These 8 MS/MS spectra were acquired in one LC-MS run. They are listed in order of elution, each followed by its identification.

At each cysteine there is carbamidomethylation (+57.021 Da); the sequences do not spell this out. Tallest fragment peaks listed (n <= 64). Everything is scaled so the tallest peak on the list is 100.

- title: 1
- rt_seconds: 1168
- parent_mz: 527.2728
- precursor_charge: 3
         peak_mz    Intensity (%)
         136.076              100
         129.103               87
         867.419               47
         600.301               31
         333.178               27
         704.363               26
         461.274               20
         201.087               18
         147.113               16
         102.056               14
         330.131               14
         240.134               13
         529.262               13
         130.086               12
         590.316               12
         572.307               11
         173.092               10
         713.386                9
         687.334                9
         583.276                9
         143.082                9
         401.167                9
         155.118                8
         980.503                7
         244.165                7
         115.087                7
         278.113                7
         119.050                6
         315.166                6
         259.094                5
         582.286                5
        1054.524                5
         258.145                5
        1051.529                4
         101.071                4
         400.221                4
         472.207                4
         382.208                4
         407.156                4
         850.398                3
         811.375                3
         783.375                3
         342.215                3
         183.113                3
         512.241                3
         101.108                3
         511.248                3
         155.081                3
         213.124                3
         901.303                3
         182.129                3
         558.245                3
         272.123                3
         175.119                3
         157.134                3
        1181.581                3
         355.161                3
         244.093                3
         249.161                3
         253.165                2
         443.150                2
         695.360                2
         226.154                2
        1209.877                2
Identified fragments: {"147.113": "y1", "333.178": "y3", "461.274": "y4", "590.316": "y5", "704.363": "y6", "867.419": "y7", "980.503": "y8", "400.221": "b4", "529.262": "b5", "600.301": "b6", "713.386": "b7", "129.103": "y1-18", "130.086": "y1-17", "258.145": "y2-18", "315.166": "y3-18", "572.307": "y5-18", "687.334": "y6-17", "850.398": "y7-17", "182.129": "b2-18", "183.113": "b2-17", "253.165": "b3-18", "382.208": "b4-18", "511.248": "b5-18", "512.241": "b5-17", "582.286": "b6-18", "583.276": "b6-17", "101.108": "a1", "115.087": "internal AA-28", "143.082": "internal AA", "173.092": "internal AE-28", "201.087": "internal AE", "244.093": "internal NE", "259.094": "internal EE", "272.123": "internal AAE", "278.113": "internal YN", "330.131": "internal AEE", "401.167": "internal AAEE", "407.156": "internal YNE", "102.056": "imm E", "136.076": "imm Y"}
Proposed peptide: KAAEEALYNEKGEK - 0.99
Formula: C68H110N18O25
Precursor neutral mass: 1578.797 Da

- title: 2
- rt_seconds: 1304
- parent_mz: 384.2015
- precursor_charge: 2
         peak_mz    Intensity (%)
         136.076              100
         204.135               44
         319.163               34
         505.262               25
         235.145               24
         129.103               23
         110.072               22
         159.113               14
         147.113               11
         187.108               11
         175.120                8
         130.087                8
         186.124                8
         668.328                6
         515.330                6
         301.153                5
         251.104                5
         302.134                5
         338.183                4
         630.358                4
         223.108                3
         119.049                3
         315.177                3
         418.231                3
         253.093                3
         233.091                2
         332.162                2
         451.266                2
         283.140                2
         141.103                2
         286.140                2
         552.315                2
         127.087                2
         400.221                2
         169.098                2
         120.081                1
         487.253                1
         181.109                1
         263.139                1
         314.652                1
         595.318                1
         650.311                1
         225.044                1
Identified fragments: {"147.113": "y1", "204.135": "y2", "319.163": "y3", "418.231": "y4", "505.262": "y5", "668.328": "y6", "263.139": "b2", "129.103": "y1-18", "130.087": "y1-17", "186.124": "y2-18", "187.108": "y2-17", "301.153": "y3-18", "302.134": "y3-17", "400.221": "y4-18", "487.253": "y5-18", "650.311": "y6-18", "332.162": "b3-18", "235.145": "a2", "223.108": "internal YS-28", "233.091": "internal YS-18", "251.104": "internal YS", "136.076": "imm Y"}
Proposed peptide: VYSVDGK - 0.99
Formula: C34H54N8O12
Precursor neutral mass: 766.388 Da

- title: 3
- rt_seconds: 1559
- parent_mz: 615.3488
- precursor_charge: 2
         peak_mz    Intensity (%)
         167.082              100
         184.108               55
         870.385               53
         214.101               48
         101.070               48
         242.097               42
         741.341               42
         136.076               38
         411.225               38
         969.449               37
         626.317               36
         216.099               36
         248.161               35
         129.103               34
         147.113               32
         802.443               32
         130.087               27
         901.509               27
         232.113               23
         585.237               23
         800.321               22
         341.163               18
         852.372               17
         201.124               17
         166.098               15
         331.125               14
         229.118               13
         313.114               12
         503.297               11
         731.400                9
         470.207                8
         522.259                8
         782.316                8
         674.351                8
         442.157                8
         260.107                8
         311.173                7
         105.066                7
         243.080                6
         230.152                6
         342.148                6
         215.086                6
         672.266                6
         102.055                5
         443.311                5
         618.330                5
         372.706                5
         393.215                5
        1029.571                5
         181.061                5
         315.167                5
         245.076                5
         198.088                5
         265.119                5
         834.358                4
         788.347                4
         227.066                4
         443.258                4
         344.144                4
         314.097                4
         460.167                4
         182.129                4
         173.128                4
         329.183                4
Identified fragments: {"147.113": "y1", "503.297": "y4", "618.330": "y5", "731.400": "y6", "802.443": "y7", "901.509": "y8", "1029.571": "y9", "201.124": "b2", "329.183": "b3", "129.103": "y1-18", "130.087": "y1-17", "393.215": "y7-17^2+", "311.173": "b3-18", "411.225": "b4-17", "173.128": "a2", "101.070": "imm Q", "102.055": "imm E"}
Proposed peptide: ISQVALDEARK - 0.99
Formula: C52H92N16O18
Protein match: DNA topoisomerase 1 (topA, A0AAE6ISX4)
Precursor neutral mass: 1228.683 Da
Further peaks fit a co-eluting peptide: QMVEDSQYTK/2 at m/z 614.78, with y2 248.161, b2 260.107, y5 626.317, y6 741.341, y7 870.385, y8 969.449

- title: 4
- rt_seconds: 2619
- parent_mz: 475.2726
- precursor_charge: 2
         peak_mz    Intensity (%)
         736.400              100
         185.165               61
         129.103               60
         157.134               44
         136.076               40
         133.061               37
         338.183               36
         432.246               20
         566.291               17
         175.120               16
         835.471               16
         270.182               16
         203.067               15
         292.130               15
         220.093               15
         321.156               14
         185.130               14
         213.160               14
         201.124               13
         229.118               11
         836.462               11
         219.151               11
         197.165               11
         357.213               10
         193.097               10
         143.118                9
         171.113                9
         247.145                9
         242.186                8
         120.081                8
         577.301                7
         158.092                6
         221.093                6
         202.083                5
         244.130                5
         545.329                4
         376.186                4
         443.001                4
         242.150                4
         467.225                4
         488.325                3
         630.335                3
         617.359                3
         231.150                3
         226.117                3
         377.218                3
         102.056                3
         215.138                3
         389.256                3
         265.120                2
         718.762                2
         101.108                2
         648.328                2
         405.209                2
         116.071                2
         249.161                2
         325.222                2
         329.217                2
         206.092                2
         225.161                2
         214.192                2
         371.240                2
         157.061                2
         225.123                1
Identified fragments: {"133.061": "y1", "220.093": "y2", "242.186": "b2", "389.256": "b3", "488.325": "b4", "202.083": "y2-18", "203.067": "y2-17", "225.161": "b2-17", "357.213": "b6-17^2+", "101.108": "a1", "214.192": "a2", "102.056": "imm E", "120.081": "imm F"}
Proposed peptide: KIFVELSN - 0.90
Formula: C44H72N10O13
Protein match: ABC transporter, solute-binding protein (FUT82_08720, A0A0B7GSH4)
Precursor neutral mass: 948.531 Da
Further peaks fit a co-eluting peptide: IVGLVEYR/2 at m/z 474.78, with y1 175.120, b2 213.160, b3 270.182, y2 338.183, y3 467.225, y4 566.291, y6 736.400, y7 835.471

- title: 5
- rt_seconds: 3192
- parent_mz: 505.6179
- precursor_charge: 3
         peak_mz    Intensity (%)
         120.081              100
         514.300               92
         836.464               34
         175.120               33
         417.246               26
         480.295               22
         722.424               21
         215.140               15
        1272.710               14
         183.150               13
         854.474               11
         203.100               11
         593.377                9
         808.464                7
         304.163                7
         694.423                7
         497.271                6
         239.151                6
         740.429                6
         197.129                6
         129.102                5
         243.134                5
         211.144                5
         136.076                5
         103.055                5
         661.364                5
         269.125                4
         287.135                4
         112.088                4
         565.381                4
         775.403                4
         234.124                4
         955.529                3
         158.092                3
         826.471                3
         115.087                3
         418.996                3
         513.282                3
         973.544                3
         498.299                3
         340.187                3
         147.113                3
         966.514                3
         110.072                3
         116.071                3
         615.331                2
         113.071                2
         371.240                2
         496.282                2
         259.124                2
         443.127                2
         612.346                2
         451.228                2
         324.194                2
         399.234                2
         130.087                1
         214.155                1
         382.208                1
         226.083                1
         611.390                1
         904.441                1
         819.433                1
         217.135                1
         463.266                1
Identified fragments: {"175.120": "y1", "304.163": "y2", "417.246": "y3", "514.300": "y4", "661.364": "y5", "775.403": "y6", "1272.710": "y10", "243.134": "b2", "498.299": "b4", "611.390": "b5", "740.429": "b6", "854.474": "b7", "158.092": "y1-17", "287.135": "y2-17", "399.234": "y3-18", "496.282": "y4-18", "497.271": "y4-17", "324.194": "b3-18", "480.295": "b4-18", "593.377": "b5-18", "722.424": "b6-18", "836.464": "b7-18", "215.140": "a2", "183.150": "internal PL-28", "211.144": "internal PL", "340.187": "internal PLE", "513.282": "internal RLEN", "112.088": "imm R-17", "120.081": "imm F"}
Proposed peptide: ELVRLENFPLER - 0.99
Formula: C68H111N19O20
Protein match: DUF1957 domain-containing protein (FUT82_06130, A0A0B7GR54)
Precursor neutral mass: 1513.832 Da

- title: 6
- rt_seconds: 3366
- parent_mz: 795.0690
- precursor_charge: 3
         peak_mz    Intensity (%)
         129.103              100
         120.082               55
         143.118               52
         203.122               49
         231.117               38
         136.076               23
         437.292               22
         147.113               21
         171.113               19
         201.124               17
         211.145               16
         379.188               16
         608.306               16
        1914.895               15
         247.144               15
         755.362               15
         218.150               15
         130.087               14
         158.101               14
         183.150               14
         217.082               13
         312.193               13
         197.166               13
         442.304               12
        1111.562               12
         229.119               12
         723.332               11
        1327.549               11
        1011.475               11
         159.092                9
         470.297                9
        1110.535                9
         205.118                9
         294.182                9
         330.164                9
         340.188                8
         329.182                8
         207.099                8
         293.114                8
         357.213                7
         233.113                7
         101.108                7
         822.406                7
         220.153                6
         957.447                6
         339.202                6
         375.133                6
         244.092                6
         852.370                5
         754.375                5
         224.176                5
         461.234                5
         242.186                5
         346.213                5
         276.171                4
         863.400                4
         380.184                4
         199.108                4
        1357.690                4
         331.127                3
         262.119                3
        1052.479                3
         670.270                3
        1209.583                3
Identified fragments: {"147.113": "y1", "218.150": "y2", "461.234": "y4", "608.306": "y5", "723.332": "y6", "822.406": "y7", "1052.479": "y9", "1327.549": "y11", "957.447": "y16^2+", "242.186": "b2", "357.213": "b3", "470.297": "b4", "129.103": "y1-18", "130.087": "y1-17", "201.124": "y2-17", "329.182": "y3-18", "330.164": "y3-17", "224.176": "b2-18", "339.202": "b3-18", "340.188": "b3-17", "1110.535": "b19-17^2+", "101.108": "a1", "442.304": "a4", "294.182": "internal PLT-18", "312.193": "internal PLT", "120.082": "imm F"}
Proposed peptide: KLDIPLTFKDCTEVDFNEAK - 0.99
Formula: C106H167N25O35S
Precursor neutral mass: 2382.185 Da

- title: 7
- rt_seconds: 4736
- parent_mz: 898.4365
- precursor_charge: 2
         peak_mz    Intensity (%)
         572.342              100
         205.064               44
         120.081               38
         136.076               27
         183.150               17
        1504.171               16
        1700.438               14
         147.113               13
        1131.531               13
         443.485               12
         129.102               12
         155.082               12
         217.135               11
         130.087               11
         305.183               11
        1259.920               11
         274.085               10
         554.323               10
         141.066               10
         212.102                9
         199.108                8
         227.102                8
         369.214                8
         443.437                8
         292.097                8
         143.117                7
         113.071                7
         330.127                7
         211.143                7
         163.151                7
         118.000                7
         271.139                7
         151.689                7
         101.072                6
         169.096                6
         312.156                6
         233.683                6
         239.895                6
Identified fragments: {"147.113": "y1", "305.183": "y3", "572.342": "y6", "205.064": "b2", "292.097": "b3", "129.102": "y1-18", "130.087": "y1-17", "141.066": "b2-64", "274.085": "b3-18", "369.214": "internal PGLT"}
Proposed peptide: M[Oxidation]GSIESMLDMLPGLTGK - 0.90
Formula: C75H130N18O26S3
Protein match: Signal recognition particle protein (ffh, A0A0B7GUU0)
Precursor neutral mass: 1794.858 Da

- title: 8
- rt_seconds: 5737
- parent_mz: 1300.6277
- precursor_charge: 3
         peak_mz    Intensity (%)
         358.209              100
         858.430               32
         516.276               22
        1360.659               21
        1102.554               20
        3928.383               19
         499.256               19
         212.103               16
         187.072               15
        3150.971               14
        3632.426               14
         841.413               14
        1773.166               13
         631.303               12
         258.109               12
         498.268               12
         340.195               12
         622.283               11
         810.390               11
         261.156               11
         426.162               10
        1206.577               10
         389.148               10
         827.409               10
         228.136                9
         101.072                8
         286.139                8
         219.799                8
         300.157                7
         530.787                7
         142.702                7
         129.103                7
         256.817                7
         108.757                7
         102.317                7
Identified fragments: {"261.156": "y2", "358.209": "y3", "516.276": "y5", "631.303": "y6", "858.430": "y8", "1102.554": "y10", "286.139": "b3", "499.256": "b5", "129.103": "y1-18", "340.195": "y3-18", "498.268": "y5-18", "810.390": "b8-17", "187.072": "internal DA", "212.103": "internal PN", "228.136": "internal LN", "258.109": "internal EQ", "300.157": "internal DAL", "389.148": "internal DAAM", "101.072": "imm Q"}
Proposed peptide: AVDNVNTLIAEELDGMDALEQGEIDAAMLNLDGTPNK - 0.90
Formula: C163H267N43O63S2
Protein match: Enolase (eno, A0A0B7GTE7)
Precursor neutral mass: 3898.861 Da

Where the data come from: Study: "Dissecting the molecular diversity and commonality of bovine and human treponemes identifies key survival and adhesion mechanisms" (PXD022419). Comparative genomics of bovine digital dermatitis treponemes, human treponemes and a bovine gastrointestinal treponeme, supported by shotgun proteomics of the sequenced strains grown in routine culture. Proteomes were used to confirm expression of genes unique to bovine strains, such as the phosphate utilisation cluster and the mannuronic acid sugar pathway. Experimental condition: material: cell pellet. The proteins were cleaved with trypsin. Spectra were acquired on Q Exactive.